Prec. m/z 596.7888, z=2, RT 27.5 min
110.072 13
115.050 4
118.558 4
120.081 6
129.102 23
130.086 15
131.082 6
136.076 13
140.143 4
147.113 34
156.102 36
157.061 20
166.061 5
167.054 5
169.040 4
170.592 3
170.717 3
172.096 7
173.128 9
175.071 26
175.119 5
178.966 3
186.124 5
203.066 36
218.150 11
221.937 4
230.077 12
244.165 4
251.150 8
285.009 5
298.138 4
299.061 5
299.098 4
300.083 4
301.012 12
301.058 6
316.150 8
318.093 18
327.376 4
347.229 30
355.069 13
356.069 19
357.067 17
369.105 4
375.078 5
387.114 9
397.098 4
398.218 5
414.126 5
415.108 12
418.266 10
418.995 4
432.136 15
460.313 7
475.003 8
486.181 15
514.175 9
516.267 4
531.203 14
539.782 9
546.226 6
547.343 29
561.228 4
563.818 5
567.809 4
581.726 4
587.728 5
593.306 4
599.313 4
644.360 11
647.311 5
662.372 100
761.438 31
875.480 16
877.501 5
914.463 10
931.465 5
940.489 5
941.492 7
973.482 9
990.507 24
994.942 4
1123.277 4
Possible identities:
* SDDNVDSLK[Lactyl]K, probability 90%
Modifications: lactylation on K9
Formula: C48H81N13O22
Monoisotopic mass: 1191.5619 Da
Matched intensity: 54%
Protein match: Adenylate kinase (LOC113214410, A0A6J1TFD3)
Location: 198-207
Neutral mass: 1191.563 Da
Annotated peaks: 147.11: y1 | 347.23: y2 | 460.31: y3 | 547.34: y4 | 662.37: y5 | 761.44: y6 | 875.48: y7 | 990.51: y8 | 203.07: b2 | 318.09: b3 | 432.14: b4 | 531.20: b5 | 129.10: y1-18 | 130.09: y1-17 | 644.36: y5-18 | 973.48: y8-17 | 300.08: b3-18 | 414.13: b4-18 | 415.11: b4-17 | 514.18: b5-17 | 175.07: a2 | 230.08: int(DN) | 298.14: int(DSL-18) | 316.15: int(DSL) | 516.27: int(DSLK[Lactyl])

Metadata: Sample organism: Frankliniella sp. BIOUG14947-G11. Sample conditions: material: whole insect; extract: anti-lactyllysine immunoaffinity enrichment. Peptides were generated by digestion with trypsin. Mass spectrometer: Q Exactive HF. Fragmentation method: HCD.